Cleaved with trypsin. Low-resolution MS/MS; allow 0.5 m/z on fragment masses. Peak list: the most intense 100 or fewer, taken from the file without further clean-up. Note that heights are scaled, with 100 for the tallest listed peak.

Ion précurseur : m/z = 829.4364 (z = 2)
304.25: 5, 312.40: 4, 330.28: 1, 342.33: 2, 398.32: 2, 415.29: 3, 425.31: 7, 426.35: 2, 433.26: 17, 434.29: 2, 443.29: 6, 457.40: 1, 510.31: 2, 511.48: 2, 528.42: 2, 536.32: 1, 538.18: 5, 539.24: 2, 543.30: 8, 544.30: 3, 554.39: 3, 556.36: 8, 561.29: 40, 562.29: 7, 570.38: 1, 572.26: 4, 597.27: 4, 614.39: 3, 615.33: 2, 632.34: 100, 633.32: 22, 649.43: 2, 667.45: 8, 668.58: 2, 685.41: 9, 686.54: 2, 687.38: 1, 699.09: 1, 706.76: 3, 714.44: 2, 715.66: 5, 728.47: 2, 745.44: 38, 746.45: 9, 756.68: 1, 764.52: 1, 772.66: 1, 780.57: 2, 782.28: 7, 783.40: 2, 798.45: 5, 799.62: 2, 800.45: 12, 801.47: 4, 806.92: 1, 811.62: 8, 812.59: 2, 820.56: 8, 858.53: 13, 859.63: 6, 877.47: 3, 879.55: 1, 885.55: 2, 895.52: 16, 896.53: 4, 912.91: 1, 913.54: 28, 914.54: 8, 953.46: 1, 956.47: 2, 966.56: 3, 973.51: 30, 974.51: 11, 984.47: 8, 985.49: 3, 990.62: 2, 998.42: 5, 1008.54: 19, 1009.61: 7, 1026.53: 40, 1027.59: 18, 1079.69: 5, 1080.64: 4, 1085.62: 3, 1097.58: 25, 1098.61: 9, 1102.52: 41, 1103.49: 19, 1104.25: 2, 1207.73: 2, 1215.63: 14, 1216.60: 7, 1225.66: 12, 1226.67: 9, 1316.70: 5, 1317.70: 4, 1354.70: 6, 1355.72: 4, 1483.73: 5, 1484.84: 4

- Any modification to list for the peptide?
  No, none to report.

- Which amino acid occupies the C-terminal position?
  Arginine (R).

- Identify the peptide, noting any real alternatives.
  * IDLTLEDLIAQEER | 0.99

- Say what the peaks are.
  y5 at 632.34, y9 at 1102.52, y4 at 561.29, b9 at 1026.53, y6 at 745.44, y8 at 973.51, b8 at 913.54, b10 at 1097.58, y5 iso1 at 633.32, b9-H2O at 1008.54, y9 iso1 at 1103.49, b9 iso1 at 1027.59, y3 at 433.26, b8-H2O at 895.52, y10 at 1215.63, y7 at 858.53, b7 at 800.45, b11 at 1225.66, y8 iso1 at 974.51, b10 iso1 at 1098.61, y6 iso1 at 746.45, b6 at 685.41, b11 iso1 at 1226.67, b6-H2O at 667.45, b5 at 556.36, b8 iso1 at 914.54, precursor-H2O^2 at 820.56, y4-H2O at 543.30, b4-H2O at 425.31, y4 iso1 at 562.29, y10 iso1 at 1216.60, y7 iso1 at 859.63, b4 at 443.29, b12 at 1354.70, b13 at 1483.73, y2 at 304.25, y11 at 1316.70, b10-H2O at 1079.69, y11 iso1 at 1317.70, b13 iso1 at 1484.84, b12 iso1 at 1355.72, b7 iso1 at 801.47, y9-NH3 at 1085.62, y5-H2O at 614.39, a8 at 885.55, b6 iso1 at 686.54, y3 iso1 at 434.29, b6-H2O iso1 at 668.58, b4-H2O iso1 at 426.35

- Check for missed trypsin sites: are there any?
  No site was missed.